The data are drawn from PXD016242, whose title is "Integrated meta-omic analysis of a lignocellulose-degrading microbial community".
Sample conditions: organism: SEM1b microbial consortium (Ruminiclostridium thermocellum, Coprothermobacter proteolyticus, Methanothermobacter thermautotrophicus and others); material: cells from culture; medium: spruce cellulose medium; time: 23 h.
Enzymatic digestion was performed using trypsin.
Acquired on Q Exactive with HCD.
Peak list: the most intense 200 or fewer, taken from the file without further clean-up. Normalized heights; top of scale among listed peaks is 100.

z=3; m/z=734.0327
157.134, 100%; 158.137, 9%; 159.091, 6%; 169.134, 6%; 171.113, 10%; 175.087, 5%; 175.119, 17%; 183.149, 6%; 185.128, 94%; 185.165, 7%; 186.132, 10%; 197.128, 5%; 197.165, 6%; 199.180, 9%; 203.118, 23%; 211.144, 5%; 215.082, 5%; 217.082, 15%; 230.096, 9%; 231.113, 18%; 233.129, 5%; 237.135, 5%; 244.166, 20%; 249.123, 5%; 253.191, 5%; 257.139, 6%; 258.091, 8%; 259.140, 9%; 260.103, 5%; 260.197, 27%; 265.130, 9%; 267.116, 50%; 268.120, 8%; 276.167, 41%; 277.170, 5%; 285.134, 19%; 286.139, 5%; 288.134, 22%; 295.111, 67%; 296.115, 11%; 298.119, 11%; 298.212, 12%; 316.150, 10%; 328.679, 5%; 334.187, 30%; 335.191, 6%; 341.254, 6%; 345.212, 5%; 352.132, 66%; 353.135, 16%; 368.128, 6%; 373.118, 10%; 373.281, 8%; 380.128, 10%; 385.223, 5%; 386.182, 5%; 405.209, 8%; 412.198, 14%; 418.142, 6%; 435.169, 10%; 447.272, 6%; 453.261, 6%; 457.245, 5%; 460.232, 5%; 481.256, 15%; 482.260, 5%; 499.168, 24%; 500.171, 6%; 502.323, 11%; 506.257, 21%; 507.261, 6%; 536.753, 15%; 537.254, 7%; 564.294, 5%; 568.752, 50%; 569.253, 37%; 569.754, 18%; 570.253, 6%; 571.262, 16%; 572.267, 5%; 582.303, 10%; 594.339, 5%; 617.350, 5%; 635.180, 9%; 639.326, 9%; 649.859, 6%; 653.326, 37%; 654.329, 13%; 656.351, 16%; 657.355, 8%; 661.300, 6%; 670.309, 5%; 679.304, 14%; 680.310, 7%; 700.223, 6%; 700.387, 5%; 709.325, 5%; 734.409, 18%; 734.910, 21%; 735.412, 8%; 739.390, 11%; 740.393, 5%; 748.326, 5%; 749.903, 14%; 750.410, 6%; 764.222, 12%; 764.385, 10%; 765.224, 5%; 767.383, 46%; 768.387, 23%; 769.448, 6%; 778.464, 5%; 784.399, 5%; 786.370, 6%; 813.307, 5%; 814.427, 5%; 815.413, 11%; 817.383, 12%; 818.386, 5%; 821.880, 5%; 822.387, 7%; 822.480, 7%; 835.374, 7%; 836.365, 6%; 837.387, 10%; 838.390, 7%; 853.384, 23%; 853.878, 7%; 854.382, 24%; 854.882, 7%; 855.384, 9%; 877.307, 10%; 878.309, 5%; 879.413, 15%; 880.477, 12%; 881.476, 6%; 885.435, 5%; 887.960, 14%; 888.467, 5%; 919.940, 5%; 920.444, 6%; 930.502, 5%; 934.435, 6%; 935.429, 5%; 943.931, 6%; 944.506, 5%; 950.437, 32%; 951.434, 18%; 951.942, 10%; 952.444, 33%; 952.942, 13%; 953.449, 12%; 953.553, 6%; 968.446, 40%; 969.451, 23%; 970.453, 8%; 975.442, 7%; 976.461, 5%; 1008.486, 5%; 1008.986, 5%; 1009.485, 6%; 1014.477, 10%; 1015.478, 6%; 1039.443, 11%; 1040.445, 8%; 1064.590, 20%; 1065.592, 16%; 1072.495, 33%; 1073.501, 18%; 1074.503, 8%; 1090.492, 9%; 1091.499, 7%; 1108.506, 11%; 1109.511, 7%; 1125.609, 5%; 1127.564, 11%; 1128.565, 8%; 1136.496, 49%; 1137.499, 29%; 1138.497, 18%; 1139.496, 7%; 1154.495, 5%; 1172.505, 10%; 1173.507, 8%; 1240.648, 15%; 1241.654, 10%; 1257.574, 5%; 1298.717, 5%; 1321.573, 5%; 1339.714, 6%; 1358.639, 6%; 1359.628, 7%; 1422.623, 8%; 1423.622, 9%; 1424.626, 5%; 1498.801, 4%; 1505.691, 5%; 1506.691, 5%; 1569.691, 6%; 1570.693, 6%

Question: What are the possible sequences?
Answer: AIIPVHFTGQPC[Carbamidomethyl]DM[Oxidation]DEILK, 0.99

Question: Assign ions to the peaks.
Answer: a2 = 157.13; a2+i = 158.14; b2 = 185.13; b2+i = 186.13; y2 = 260.20; b3 = 298.21; PVH internal = 334.19; PVH internal+i = 335.19; PC[Carbamidomethyl]D internal = 373.12; y3 = 373.28; HFT internal = 386.18; IPVH internal = 447.27; PVHF internal = 481.26; PVHF internal+i = 482.26; y4 = 502.32; y9-CH4SO^2 = 536.75; y9-CH4SO^2+i = 537.25; y9^2 = 568.75; y9^2+i = 569.25; y9^2+2i = 569.75; y9^2+3i = 570.25; PVHFT internal = 582.30; y5 = 617.35; PC[Carbamidomethyl]DM[Oxidation]D internal = 635.18; PVHFTG internal = 639.33; y6-CH4SO = 700.39; PC[Carbamidomethyl]DM[Oxidation]DE internal = 764.22; y6 = 764.39; PC[Carbamidomethyl]DM[Oxidation]DE internal+i = 765.22; b7 = 778.46; y7-CH4SO = 815.41; y7 = 879.41; y8-CH4SO = 975.44; y17^2 = 1008.49; y17^2+i = 1008.99; y17^2+2i = 1009.49; y8 = 1039.44; y8+i = 1040.45; b10 = 1064.59; b10+i = 1065.59; y9-CH4SO = 1072.50; y9-CH4SO+i = 1073.50; y9-CH4SO+2i = 1074.50; y9 = 1136.50; y9+i = 1137.50; y9+2i = 1138.50; y9+3i = 1139.50; y11-CH4SO = 1257.57; y11 = 1321.57; y12 = 1422.62; y12+i = 1423.62; y12+2i = 1424.63; y13-CH4SO = 1505.69; y13-CH4SO+i = 1506.69; y13 = 1569.69; y13+i = 1570.69
Apparently also in the isolation window: KVILEVAEEFYK, charge 2, m/z 734.41; its peaks: b3 = 341.25; y3 = 457.25; y6 = 786.37; y7 = 885.44; y8 = 1014.48; y9 = 1127.56; y10 = 1240.65; y11 = 1339.71